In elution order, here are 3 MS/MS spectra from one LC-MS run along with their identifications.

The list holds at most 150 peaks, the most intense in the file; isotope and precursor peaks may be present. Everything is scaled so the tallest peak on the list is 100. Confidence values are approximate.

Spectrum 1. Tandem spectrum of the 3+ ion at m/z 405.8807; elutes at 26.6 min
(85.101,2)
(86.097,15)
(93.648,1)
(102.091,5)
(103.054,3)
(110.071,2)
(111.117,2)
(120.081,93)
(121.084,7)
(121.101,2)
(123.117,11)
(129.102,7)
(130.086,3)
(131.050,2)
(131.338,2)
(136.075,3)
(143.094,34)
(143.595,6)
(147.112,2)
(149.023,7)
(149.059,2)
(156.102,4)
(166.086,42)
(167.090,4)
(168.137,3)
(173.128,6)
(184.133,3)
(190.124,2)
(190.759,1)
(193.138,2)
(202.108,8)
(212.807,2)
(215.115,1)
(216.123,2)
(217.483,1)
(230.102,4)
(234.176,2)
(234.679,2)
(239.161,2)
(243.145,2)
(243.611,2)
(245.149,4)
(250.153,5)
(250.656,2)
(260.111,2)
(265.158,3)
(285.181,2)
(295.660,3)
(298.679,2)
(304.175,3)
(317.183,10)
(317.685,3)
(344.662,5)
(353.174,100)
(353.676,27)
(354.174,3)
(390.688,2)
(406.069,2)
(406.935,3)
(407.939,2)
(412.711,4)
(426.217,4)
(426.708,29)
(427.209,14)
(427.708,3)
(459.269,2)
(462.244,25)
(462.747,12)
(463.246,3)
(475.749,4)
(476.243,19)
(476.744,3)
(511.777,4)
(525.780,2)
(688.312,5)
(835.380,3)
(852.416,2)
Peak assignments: 353.174 (b5++), 120.081 (immonium F), 166.086 (y1+), 426.708 (b6++), 353.676 (b5++ isotope), 476.243 (b7++), 427.209 (b6++ isotope), 121.084 (immonium F isotope), 688.312 (b5-NH3+), 344.662 (b5-NH3++), 167.090 (y1+ isotope), 354.174 (b5++ 2nd isotope), 295.660 (b4++), 476.744 (b7++ isotope), 136.075 (immonium Y), 265.158 (y2+), 835.380 (b6-NH3+), 427.708 (b6++ 2nd isotope), 852.416 (b6+), 525.780 (b8++)
Candidate: RRYNDFVVF
Confidence: 99%
Mods: none
Theoretical neutral mass: 1214.6196 Da
From protein: Sorting nexin-8 (SNX8, Q9Y5X2)
Protein positions: 108-116

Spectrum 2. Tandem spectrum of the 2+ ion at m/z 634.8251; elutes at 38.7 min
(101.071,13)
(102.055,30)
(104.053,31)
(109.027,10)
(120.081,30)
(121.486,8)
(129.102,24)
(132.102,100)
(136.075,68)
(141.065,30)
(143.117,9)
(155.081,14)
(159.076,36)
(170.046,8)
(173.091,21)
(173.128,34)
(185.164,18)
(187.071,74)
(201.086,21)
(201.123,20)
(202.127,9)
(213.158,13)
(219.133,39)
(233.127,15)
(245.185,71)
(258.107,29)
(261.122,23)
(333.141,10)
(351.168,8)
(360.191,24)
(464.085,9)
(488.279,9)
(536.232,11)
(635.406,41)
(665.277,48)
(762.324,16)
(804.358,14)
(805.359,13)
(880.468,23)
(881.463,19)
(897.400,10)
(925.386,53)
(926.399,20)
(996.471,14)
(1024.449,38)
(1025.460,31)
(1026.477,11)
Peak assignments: 132.102 (y1+), 245.185 (y2+), 136.075 (immonium Y), 925.386 (b7+), 665.277 (b5+), 1024.449 (b8+), 1025.460 (b8+ isotope), 102.055 (immonium E), 360.191 (int PYV), 762.324 (b6+), 536.232 (b4+), 897.400 (a7+), 333.141 (b5++)
Candidate: KEYDEPYVLL
Confidence: 99%
Mods: none
Theoretical neutral mass: 1267.6336 Da
From protein: ATP-binding cassette sub-family C member 4 (ABCC4, O15439)
Protein positions: 1253-1262

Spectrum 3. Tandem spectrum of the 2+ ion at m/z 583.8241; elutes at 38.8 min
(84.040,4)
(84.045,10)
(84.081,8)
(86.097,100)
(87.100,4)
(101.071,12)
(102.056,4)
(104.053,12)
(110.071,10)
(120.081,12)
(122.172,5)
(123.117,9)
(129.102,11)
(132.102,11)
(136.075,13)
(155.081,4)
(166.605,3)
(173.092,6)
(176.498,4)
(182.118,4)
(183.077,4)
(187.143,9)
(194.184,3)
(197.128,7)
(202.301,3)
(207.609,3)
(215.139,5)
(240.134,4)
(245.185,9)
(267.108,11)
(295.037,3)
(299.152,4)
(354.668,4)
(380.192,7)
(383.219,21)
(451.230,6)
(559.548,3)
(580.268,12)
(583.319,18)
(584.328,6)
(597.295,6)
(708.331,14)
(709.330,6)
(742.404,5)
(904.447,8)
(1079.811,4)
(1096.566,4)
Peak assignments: 86.097 (immonium L/I), 708.331 (b6+), 101.071 (immonium Q), 580.268 (b5+), 132.102 (y1+), 267.108 (b2+), 84.045 (immonium E-H2O), 110.071 (immonium H), 187.143 (int LT-CO), 245.185 (y2+), 904.447 (b8-H2O+), 380.192 (b3+), 197.128 (int LT-H2O), 451.230 (b4+), 709.330 (b6+ isotope), 215.139 (int LT), 102.056 (immonium E), 354.668 (b6++), 87.100 (immonium L/I isotope)
Candidate: HEIAEQLTLL
Confidence: 99%
Mods: none
Theoretical neutral mass: 1165.6343 Da
From protein: Rap guanine nucleotide exchange factor 1 (RAPGEF1, Q13905)
Protein positions: 842-851

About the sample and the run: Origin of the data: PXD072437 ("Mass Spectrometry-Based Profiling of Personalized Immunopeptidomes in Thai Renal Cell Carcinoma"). Sample: Homo sapiens. Immunopeptidomes of renal cell carcinoma tumours from 13 patients were profiled to find tumour-specific HLA class I ligands and neoantigens. Patient exome sequencing gave personalised protein databases. Peptides were identified by database search and de novo sequencing, and each tumour's peptides were fractionated and run as a fraction series. Sample conditions: material: kidney tumour tissue; clinical group: renal cell carcinoma; extract: HLA class I immunopeptides (W6/32 immunoprecipitation); fraction: 6. Undigested sample; no protease applied. The mass spectrometer was Q Exactive HF.